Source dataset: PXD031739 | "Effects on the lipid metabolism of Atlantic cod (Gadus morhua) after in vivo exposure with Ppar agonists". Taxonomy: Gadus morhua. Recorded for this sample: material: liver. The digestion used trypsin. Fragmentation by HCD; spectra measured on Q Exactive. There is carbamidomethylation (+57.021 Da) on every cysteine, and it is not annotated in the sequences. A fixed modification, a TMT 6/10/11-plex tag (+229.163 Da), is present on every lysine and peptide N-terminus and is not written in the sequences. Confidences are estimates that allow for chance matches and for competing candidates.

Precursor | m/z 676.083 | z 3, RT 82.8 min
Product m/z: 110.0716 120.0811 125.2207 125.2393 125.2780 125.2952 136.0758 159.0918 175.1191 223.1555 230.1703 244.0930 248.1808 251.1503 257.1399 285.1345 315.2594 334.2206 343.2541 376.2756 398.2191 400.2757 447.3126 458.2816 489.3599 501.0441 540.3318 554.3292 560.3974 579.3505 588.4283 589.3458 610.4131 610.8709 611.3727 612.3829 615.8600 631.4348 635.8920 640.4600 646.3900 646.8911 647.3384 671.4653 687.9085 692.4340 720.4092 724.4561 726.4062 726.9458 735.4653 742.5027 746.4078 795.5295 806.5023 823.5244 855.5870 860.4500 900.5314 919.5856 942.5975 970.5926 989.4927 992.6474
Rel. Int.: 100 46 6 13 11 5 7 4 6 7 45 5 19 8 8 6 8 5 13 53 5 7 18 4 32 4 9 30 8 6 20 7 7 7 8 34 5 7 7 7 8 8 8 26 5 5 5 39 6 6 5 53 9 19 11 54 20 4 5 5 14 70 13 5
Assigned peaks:
y1: 376.2756
y2: 489.3599
y3: 588.4283
y4: 735.4653
y5: 806.5023
y6: 919.5856
b1: 343.2541
b2: 400.2757
b4: 610.4131
b6: 724.4561
b7: 823.5244
b8: 970.5926
b9 2+: 554.3292
b10 2+: 610.8709
b11 2+: 646.3900
y4-CH4SO: 671.4653
y5-CH4SO: 742.5027
y6-CH4SO: 855.5870
y7-CH4SO: 992.6474
a1: 315.2594
a7: 795.5295
a8: 942.5975
HL-CO internal: 223.1555
HL internal: 251.1503
FH-CO internal: 257.1399
FH internal: 285.1345
FHL internal: 398.2191
imm(H): 110.0716
imm(F): 120.0811
cleaved tag: 230.1703
b10 2+ iso1: 611.3727
b11 2+ iso1: 646.8911
Best hit: LGPLGGVFHLAM(+15.99)VLK (prob. 0.99)
Modifications: oxidation on M12
Formula: C90[13C]8H162N20[15N]2O21S
Share of listed intensity explained: 74%
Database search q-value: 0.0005
Measured neutral mass: 2025.227 Da